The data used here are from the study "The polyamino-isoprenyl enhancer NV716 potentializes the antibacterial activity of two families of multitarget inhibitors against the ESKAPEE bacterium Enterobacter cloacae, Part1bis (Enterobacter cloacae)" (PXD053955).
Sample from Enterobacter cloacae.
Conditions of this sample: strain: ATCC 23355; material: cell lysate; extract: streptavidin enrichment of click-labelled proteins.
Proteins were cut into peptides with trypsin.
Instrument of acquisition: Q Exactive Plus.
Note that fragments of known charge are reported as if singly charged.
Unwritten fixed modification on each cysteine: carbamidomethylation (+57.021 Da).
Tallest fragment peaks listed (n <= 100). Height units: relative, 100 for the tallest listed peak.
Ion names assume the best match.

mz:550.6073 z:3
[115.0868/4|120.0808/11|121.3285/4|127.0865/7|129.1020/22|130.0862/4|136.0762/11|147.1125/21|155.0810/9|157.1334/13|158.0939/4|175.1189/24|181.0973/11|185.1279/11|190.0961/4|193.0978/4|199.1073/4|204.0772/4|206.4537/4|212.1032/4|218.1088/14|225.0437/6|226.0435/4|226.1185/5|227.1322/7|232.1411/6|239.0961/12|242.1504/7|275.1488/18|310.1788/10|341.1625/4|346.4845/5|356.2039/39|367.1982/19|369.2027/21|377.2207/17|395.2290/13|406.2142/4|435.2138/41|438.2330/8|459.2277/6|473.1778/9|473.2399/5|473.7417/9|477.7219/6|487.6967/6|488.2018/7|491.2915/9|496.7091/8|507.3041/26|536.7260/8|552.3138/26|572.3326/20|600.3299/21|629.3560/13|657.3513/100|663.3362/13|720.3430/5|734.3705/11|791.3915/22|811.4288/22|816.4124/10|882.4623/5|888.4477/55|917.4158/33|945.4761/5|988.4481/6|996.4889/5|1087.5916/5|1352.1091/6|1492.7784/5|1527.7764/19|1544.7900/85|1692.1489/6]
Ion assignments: no ion series assigned
Candidates, best first: none found
Precursor neutral mass: 1648.800 Da